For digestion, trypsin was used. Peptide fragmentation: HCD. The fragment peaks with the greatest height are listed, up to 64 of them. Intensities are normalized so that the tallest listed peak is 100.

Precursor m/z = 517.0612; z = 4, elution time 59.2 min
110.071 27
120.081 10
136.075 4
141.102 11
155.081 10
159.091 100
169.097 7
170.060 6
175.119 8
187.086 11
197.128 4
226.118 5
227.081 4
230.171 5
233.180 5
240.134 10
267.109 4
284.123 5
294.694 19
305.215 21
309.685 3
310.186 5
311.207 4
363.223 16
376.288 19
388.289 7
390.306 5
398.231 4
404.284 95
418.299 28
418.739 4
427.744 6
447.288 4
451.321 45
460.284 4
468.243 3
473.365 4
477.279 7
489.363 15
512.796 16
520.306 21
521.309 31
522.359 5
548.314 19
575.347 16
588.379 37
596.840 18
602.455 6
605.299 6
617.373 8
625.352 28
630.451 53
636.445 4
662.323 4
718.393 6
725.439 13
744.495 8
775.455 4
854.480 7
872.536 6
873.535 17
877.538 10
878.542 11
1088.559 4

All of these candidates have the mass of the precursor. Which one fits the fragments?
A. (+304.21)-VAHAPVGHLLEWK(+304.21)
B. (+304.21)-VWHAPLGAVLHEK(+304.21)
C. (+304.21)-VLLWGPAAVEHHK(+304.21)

C, which is (+304.21)-VLLWGPAAVEHHK(+304.21).

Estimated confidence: firm
Assigned peaks:
ion	m/z
Imm-W	159.091
b1	404.284
b3	630.451
y1	451.321
y2	588.379
y9^2+	625.352
Imm-H	110.071
cleaved tag	305.215
y2^2+	294.694
y7^2+	548.314
a1	376.288
y8^2+	596.840
y3^2+	363.223
y6^2+	512.796
y3	725.439
int PA-CO	141.102
int PAA	240.134
int GP	155.081
int PA	169.097
y5^2+	477.279
y4	854.480
y4^2+	427.744
a3	602.455
y10^2+	718.393
int GPA	226.118
y8^3+	398.231
int EH	267.109
y4-H2O^2+	418.739
int PAAVE	468.243